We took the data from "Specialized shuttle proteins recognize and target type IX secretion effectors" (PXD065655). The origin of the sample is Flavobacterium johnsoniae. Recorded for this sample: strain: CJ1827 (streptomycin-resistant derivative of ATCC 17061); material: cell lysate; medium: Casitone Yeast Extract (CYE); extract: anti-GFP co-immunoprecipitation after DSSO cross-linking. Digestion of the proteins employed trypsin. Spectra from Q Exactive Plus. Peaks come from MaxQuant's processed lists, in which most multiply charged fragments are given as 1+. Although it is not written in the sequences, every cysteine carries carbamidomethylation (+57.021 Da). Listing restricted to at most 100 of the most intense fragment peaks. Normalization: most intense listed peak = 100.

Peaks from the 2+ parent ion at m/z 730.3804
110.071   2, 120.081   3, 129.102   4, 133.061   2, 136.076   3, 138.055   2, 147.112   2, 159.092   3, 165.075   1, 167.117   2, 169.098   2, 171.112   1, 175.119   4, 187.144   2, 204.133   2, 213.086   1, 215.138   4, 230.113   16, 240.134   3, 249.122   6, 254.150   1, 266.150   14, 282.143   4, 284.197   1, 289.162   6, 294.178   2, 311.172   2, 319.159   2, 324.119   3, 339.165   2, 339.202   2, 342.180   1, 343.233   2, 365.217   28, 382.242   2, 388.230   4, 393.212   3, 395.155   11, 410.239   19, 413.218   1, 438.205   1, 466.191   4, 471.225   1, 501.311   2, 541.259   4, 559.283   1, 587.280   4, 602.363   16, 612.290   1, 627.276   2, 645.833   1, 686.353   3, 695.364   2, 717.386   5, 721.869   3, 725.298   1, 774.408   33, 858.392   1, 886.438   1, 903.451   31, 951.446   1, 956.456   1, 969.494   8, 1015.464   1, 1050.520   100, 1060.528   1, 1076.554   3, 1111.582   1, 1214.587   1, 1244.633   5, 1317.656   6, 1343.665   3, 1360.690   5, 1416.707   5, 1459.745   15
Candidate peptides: {"AE[-18.0106]VKFEGDTLVNR": "80%", "something unlisted": "20%"}
Peak annotations:
120.081 immonium F
175.119 y1
187.144 internal TL-CO
215.138 internal TL
254.150 a3
282.143 b3
289.162 y2
339.202 internal E[-18.0106]VK
382.242 a4
388.230 y3
393.212 b4-NH3
410.239 b4
471.225 b9-H2O^2
501.311 y4
602.363 y5
686.353 b6
717.386 y6
721.869 parent-NH3^2
774.408 y7
858.392 b8
903.451 y8
1050.520 y9
1459.745 parent